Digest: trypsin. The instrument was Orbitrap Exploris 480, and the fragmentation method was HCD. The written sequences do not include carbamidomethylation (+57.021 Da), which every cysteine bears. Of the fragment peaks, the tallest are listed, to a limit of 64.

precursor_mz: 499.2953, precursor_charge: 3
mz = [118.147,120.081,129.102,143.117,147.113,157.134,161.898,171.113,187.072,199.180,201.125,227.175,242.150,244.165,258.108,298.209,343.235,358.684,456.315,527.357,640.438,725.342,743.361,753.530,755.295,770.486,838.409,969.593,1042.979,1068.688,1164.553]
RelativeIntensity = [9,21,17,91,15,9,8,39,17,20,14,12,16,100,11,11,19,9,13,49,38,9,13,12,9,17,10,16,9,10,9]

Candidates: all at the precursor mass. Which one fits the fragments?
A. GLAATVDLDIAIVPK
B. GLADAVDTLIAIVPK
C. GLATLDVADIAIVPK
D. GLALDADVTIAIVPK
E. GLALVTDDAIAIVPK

Candidate B, GLADAVDTLIAIVPK. Compare the matched b and y ions: 8 for A, 11 for B, 8 for C, 8 for D and 8 for E.

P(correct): 99%
Matched peaks: 129.10 y_1-H2O | 143.12 a_2 | 147.11 y_1 | 171.11 b_2 | 187.07 AD internal | 199.18 LI-CO internal | 227.18 LI internal | 242.15 b_3 | 244.17 y_2 | 258.11 ADA internal | 343.24 y_3 | 456.32 y_4 | 527.36 y_5 | 640.44 y_6 | 725.34 b_8-H2O | 743.36 b_8 | 753.53 y_7 | 969.59 y_9